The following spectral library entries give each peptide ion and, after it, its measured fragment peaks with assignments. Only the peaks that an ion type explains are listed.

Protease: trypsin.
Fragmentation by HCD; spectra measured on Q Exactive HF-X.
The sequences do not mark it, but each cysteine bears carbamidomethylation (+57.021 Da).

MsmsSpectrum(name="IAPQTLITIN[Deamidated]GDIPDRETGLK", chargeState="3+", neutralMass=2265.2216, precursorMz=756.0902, msms={101.073: (57, "Q immonium"), 129.104: (38, "y1-H2O"), 147.115: (45, "y1"), 157.136: (31, "a2"), 185.131: (29, "b2"), 201.126: (93, "y4-NH3^2"), 514.797: (52, "y9^2"), 600.822: (32, "y11^2"), 658.337: (52, "y12^2"), 694.717: (100, "y19^3"), 714.880: (31, "y13^2"), 765.405: (64, "y14^2"), 821.947: (64, "y15^2"), 878.491: (28, "y16^2"), 915.504: (27, "y8"), 929.014: (86, "y17^2"), 1200.637: (24, "y11"), 1315.666: (29, "y12")})
Match probability: 99%

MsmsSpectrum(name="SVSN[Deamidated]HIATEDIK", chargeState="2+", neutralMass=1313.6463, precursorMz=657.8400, msms={110.073: (24, "H immonium"), 129.104: (74, "y1-H2O"), 130.088: (34, "y1-NH3"), 147.115: (79, "y1"), 159.115: (61, "a2"), 187.110: (26, "b2"), 260.200: (100, "y2"), 463.758: (19, "y8^2"), 498.235: (14, "a5"), 526.231: (33, "b5"), 564.789: (35, "y10^2"), 639.314: (35, "b6"), 676.359: (32, "y6"), 789.443: (18, "y7"), 1055.476: (56, "b10"), 1128.569: (22, "y10")})
Match probability: 98%

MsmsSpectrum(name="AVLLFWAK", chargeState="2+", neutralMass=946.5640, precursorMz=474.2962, msms={120.083: (11, "F immonium"), 129.104: (6, "y1-H2O"), 130.088: (4, "y1-NH3"), 143.120: (100, "a2"), 147.115: (11, "y1"), 159.094: (9, "W immonium"), 171.115: (45, "b2"), 185.167: (5, "int(VL-CO)"), 199.183: (15, "int(LL-CO)"), 200.142: (51, "y2-H2O"), 213.163: (3, "int(VL)"), 218.153: (14, "y2"), 227.178: (12, "int(LL)"), 233.168: (3, "int(LF-CO)"), 258.125: (1, "int(WA)"), 261.163: (3, "int(LF)"), 284.201: (10, "b3"), 306.165: (4, "int(FW-CO)"), 334.160: (6, "int(FW)"), 374.249: (10, "int(LLF)"), 387.208: (1, "y3-NH3"), 404.234: (21, "y3"), 405.198: (3, "int(FWA)"), 447.246: (4, "int(LFW)"), 518.283: (6, "int(LFWA)"), 551.305: (36, "y4"), 560.330: (3, "int(LLFW)"), 664.390: (31, "y5"), 777.475: (48, "y6")})
Match probability: 99%